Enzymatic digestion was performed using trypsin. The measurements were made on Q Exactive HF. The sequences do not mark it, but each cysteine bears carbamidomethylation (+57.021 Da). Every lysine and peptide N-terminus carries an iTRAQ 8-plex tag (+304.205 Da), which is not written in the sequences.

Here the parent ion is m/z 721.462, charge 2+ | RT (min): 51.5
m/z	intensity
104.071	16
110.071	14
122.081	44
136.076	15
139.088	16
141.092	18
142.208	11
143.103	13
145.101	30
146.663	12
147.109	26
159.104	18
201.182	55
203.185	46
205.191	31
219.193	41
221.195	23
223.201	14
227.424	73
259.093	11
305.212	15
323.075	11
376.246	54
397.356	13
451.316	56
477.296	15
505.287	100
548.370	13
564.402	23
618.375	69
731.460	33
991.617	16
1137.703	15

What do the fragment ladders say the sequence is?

In neutral form, the 2+ precursor at m/z 721.462 has a mass of 1440.909 Da.

The b series goes from the N-terminus, and its starting value is a proton (1.007):
b1 376.246: +375.239 = A with the terminal +304.21
b2 505.287: +129.041 = E
b3 618.375: +113.088 = L/I
b4 731.460: +113.085 = L/I
b6 991.617: +260.157 = tentatively F + L/I, order unknown
Last b -> MH+ - H2O (whole peptide): 432.29 = K(+304.21)

From these steps alone: AELL{260.157}K. Read L as L or I.

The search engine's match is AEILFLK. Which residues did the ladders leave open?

260.157 = FL (calculated 260.152)
The peptide's calculated mass is 1440.917 Da.

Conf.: 0.98
Ion assignments: 305.212 = tag ion, 376.246 = b1, 451.316 = y1, 477.296 = a2, 505.287 = b2, 564.402 = y2, 618.375 = b3, 731.460 = b4, 991.617 = b6